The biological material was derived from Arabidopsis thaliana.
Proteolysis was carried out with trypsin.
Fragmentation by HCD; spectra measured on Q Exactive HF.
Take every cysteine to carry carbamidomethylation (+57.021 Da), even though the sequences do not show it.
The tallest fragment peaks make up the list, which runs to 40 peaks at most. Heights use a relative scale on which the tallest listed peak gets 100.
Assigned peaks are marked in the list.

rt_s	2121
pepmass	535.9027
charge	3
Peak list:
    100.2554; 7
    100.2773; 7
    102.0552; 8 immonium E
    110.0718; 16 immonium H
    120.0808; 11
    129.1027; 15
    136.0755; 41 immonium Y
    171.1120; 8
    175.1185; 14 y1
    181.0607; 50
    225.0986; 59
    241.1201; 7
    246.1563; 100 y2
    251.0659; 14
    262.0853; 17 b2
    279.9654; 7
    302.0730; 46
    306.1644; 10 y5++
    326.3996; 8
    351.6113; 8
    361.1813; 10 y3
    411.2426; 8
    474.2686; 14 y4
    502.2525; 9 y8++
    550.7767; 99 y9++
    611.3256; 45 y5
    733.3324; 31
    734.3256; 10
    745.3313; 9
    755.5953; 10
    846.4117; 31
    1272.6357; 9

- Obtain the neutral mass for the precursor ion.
  The m/z less the proton mass (1.00728), all multiplied by 3, is 1604.686 Da.

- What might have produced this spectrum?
  NM[Oxidation]EDPTYQHIDAR
How sure: 99%

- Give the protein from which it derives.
  Thiosulfate/3-mercaptopyruvate sulfurtransferase 1, mitochondrial (STR1, O64530), residues 257 to 269 (other genes whose proteins hold it: 2).

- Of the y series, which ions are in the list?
  y1, y2, y3, y4, y5, y8 and y9.

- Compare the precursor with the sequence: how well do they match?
  Calculated m/z 535.9036 implies an error of -1.6 ppm.

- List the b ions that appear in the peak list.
  b2.